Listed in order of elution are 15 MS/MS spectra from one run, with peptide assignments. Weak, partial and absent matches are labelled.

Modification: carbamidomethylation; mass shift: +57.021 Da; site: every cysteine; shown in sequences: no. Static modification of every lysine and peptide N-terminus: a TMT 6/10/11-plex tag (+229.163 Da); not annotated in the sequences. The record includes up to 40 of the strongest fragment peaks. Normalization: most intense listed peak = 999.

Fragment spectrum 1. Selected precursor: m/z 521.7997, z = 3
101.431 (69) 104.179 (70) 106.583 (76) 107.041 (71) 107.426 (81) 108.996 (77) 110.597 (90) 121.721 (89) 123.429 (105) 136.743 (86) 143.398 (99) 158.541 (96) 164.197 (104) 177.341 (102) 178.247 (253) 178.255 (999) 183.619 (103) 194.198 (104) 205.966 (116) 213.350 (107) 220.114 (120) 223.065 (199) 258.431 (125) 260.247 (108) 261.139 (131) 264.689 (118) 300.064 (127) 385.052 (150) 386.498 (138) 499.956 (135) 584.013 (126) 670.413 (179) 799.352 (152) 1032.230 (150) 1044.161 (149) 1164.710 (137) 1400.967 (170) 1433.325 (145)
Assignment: unidentified

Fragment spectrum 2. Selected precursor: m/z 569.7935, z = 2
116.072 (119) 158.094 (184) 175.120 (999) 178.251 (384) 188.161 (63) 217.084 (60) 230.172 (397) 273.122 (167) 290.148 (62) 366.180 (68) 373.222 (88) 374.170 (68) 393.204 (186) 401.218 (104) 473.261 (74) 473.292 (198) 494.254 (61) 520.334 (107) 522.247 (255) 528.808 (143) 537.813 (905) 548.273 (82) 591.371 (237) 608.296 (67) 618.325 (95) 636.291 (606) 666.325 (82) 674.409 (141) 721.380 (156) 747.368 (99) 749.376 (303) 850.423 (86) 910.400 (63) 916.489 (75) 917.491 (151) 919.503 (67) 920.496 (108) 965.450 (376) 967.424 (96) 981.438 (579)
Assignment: none found

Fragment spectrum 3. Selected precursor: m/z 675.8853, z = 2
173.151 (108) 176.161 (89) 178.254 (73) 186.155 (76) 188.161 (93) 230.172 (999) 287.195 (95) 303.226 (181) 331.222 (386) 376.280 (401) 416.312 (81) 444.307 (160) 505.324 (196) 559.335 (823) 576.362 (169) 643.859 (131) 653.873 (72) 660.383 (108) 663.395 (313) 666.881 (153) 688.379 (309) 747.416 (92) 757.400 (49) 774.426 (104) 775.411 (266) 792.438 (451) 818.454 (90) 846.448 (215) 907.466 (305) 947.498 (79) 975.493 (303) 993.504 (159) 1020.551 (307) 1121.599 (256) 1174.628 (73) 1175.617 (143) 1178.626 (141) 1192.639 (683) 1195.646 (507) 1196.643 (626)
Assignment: TLDSAEEK
Probability: 0.20
Next best: TLSDEAEK - 0.10
Identified fragments for the first candidate: y1 376.280, y2 505.324, y5 792.438, y6 907.466, y7 1020.551, b1 331.222, b2 444.307, b3 559.335, b6 846.448, b7 975.493, y4-NH3 688.379, y5-H2O 774.426, y5-NH3 775.411, a1 303.226, a2 416.312, a6 818.454, a7 947.498, prec-H2O++ 666.881, intact tag 230.172

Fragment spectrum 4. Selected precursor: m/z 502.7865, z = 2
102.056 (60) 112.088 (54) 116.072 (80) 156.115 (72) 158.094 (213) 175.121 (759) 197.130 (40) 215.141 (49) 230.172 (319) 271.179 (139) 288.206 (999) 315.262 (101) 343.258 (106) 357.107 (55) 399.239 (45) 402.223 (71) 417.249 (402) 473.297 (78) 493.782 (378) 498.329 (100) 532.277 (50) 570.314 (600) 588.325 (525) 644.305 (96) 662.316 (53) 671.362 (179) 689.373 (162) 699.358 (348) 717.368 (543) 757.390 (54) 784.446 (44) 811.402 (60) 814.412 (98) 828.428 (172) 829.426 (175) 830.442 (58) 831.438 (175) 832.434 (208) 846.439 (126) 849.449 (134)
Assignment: ATADELR
Probability: 0.40
Next best: ATADEIR - 0.15
The I/L forms fit the peaks equally well.
Identified fragments for the first candidate: y1 175.121, y2 288.206, y3 417.249, y4 532.277, b3 473.297, b4 588.325, b5 717.368, y1-NH3 158.094, y2-NH3 271.179, y3-H2O 399.239, b4-H2O 570.314, b5-H2O 699.358, a5 689.373, prec-H2O++ 493.782, Imm-E 102.056, Imm-R-NH3 112.088, intact tag 230.172

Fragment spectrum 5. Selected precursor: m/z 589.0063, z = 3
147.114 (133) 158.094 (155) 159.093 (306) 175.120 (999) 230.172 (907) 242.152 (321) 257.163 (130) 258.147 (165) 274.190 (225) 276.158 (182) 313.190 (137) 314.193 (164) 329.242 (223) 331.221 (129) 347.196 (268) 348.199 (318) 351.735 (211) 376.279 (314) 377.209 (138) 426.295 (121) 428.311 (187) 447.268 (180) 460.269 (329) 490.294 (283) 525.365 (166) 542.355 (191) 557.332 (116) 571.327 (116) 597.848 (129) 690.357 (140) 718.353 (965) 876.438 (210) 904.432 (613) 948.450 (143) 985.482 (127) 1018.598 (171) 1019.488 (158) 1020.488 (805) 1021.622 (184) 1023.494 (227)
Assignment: KDYVTEPAEVR
Probability: 0.75
Identified fragments: y1 175.120, y2 274.190, y5 571.327, b2++ 351.735, b6++ 597.848, y1-NH3 158.094, y2-NH3 257.163, intact tag 230.172

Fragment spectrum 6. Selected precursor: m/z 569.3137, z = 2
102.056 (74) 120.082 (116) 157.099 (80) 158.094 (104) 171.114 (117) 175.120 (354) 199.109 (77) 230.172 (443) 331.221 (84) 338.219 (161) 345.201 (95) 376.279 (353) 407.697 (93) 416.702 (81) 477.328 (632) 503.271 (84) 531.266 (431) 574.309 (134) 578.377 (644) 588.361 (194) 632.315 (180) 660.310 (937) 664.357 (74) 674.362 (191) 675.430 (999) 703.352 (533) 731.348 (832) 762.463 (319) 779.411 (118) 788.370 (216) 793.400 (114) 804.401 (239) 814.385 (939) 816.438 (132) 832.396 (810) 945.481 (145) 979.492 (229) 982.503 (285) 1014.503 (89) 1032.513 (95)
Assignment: ASFEEAVR
Probability: 0.55
Next best: ESQELFR - 0.10
Another sequence also explains some of the peaks.
Identified fragments for the first candidate: y1 175.120, b4 664.357, b5 793.400, y1-NH3 158.094, b7-H2O 945.481, Imm-E 102.056, Imm-F 120.082, intact tag 230.172

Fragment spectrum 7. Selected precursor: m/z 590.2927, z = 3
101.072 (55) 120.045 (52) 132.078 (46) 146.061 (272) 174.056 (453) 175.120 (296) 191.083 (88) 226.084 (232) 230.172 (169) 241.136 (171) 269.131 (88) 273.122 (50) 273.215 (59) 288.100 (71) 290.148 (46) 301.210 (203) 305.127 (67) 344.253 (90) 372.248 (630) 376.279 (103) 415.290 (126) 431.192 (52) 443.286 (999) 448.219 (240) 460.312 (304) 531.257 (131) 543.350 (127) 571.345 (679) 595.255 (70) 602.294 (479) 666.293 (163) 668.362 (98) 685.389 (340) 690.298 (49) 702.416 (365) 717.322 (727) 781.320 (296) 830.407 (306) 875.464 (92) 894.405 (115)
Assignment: unassigned

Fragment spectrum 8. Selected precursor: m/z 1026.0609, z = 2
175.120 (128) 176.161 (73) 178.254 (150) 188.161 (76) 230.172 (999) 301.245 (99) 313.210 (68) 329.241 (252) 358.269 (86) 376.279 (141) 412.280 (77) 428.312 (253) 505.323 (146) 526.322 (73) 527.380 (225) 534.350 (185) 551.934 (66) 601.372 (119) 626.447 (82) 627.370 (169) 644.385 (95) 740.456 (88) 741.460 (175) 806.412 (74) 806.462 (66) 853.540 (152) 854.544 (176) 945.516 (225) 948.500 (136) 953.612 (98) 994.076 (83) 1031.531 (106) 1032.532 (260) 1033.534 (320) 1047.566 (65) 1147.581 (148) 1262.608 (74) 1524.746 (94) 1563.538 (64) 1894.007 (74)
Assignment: VVVVYDSDQAGTQATLR
Probability: 0.99
Modified residues: only the fixed ones; Share of listed intensity explained: 43%; Species: Desulfitobacterium hafniense
Identified fragments: y1 175.120, y9 945.516, y11 1147.581, y12 1262.608, y14 1524.746, b1 329.241, b2 428.312, b3 527.380, b4 626.447, a1 301.245, intact tag 230.172

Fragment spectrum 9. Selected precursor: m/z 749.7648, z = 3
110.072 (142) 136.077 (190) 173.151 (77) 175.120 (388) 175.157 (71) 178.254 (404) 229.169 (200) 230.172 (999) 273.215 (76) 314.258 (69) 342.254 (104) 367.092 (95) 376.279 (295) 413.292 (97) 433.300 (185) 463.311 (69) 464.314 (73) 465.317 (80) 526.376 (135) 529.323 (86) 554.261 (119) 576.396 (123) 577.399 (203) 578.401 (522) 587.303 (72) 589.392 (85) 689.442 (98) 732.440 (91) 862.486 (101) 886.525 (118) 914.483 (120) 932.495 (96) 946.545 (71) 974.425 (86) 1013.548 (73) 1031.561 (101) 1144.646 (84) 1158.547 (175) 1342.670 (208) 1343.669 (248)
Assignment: VAQTDTSVLIQGESGVGK
Probability: 0.90
Modified residues: only the fixed ones; Share of listed intensity explained: 32%; Species: Desulfitobacterium hafniense
Identified fragments: y1 376.279, y2 433.300, y4 589.392, y7 862.486, b7 932.495, b8 1031.561, b9 1144.646, b7-H2O 914.483, b8-H2O 1013.548, intact tag 230.172

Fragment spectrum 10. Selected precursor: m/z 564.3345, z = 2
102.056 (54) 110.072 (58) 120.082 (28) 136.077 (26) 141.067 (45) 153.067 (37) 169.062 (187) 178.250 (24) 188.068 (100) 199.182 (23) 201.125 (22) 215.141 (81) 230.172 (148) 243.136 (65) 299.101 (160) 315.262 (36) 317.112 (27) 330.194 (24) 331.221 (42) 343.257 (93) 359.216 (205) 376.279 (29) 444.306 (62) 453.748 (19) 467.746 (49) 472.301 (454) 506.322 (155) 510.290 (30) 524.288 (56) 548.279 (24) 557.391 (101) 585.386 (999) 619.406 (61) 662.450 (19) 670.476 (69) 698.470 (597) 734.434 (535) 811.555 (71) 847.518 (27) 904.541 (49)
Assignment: not identified

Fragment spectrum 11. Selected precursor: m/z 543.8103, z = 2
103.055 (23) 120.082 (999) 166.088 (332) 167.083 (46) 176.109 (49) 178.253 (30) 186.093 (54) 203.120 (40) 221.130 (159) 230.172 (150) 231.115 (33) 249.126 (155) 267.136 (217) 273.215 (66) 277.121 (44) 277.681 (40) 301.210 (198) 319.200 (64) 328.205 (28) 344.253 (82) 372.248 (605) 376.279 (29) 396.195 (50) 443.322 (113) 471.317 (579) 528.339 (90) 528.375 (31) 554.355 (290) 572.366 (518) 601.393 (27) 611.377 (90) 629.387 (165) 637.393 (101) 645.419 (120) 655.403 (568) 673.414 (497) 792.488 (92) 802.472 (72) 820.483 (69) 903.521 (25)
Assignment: no confident match

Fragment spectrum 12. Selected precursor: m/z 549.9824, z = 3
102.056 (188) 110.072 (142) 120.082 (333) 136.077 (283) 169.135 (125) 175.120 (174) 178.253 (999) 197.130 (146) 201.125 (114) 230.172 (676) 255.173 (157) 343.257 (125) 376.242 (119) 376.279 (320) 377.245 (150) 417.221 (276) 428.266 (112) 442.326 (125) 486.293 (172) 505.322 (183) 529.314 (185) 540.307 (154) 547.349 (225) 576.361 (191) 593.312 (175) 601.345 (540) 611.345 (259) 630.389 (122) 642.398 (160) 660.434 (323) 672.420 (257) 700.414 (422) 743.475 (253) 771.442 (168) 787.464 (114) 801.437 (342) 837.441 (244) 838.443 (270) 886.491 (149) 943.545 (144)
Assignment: IEEVLELTGM(ox)LR
Probability: 0.75
Identified fragments: y1 175.120, y5 593.312, b1 343.257, b3 601.345, b4 700.414, y4-CH4SO 428.266, y5-CH4SO 529.314, y6-CH4SO 642.398, y7-CH4SO 771.442, a4 672.420, Imm-E 102.056, intact tag 230.172

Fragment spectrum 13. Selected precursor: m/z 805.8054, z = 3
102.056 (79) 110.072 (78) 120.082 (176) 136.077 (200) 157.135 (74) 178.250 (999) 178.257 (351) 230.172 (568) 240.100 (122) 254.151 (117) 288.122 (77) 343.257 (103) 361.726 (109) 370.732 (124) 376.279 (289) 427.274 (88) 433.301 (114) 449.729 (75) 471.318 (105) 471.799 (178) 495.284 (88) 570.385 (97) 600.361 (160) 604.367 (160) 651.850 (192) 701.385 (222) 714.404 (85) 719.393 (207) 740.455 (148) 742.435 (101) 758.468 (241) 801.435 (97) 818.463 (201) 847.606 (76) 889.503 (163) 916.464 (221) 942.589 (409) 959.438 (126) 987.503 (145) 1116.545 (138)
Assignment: QVLTSLAIATDALAVDGNGK
Probability: 0.90
Modified residues: only the fixed ones; Share of listed intensity explained: 41%; Species: Desulfitobacterium hafniense
Identified fragments: y1 376.279, y2 433.301, y4 604.367, y5 719.393, y6 818.463, y7 889.503, b3 570.385, b5 758.468, b7 942.589, y5-H2O 701.385, y6-NH3 801.435, b5-H2O 740.455, internal-ATD 288.122, intact tag 230.172

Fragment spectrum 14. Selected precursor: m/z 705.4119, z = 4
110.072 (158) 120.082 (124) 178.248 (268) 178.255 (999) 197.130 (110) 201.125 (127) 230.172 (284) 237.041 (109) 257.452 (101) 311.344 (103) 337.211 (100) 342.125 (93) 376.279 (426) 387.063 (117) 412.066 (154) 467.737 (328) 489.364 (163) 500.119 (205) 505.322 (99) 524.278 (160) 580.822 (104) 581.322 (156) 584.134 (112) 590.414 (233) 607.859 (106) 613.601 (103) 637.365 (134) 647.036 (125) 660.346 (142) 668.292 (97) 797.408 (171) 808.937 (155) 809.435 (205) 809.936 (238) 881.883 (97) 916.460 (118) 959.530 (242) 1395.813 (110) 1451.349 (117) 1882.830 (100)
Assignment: SVEDHHILIVEDIIDTGLTLK
Probability: 0.99
Modified residues: only the fixed ones; Share of listed intensity explained: 43%; Species: Desulfitobacterium hafniense
Identified fragments: y1 376.279, y2 489.364, y3 590.414, b4 660.346, b5 797.408, b6++ 467.737, b7++ 524.278, b8++ 580.822, b9++ 637.365, b12++ 808.937, b6-H2O 916.460, Imm-H 110.072, intact tag 230.172, b12++ iso1 809.435, b12++ iso2 809.936

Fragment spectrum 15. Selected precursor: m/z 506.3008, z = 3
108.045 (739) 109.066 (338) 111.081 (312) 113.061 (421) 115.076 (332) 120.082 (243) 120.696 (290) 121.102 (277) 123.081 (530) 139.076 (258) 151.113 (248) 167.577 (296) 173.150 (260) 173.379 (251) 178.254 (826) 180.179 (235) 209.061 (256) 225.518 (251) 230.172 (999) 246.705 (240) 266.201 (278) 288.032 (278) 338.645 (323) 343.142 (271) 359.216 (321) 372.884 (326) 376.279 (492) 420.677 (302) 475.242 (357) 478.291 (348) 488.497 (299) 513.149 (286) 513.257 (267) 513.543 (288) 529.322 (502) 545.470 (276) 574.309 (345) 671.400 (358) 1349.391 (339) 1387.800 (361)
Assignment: unassigned

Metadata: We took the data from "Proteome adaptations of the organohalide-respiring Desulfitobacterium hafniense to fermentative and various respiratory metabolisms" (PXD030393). organism=Desulfitobacterium hafniense DCB-2. Recorded for this sample: strain: DCB-2; material: cells; extract: OFF-Gel peptide fraction; fraction: 01. Digestion: trypsin. Fragmentation by HCD; spectra measured on Orbitrap Fusion Lumos.